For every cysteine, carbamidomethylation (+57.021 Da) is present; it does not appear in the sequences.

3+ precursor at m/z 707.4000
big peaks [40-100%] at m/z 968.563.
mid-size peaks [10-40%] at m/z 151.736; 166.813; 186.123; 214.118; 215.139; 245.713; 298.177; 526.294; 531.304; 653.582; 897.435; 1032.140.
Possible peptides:
1. NVIQALPSTEVPNLIAWVR	60%
Fragment matches: a2 (186.123), b2 (214.118), internal LPS (298.177), b5 (526.294), y4 (531.304), y8 (968.563)

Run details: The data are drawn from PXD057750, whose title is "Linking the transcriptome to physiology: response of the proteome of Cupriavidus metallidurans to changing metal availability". The sample under study is from Cupriavidus metallidurans CH34. Sample conditions: medium: Tris-buffered mineral salt medium with sodium gluconate. Cleavage enzyme: trypsin. MS instrument: Orbitrap Exploris 480 | fragmentation: HCD.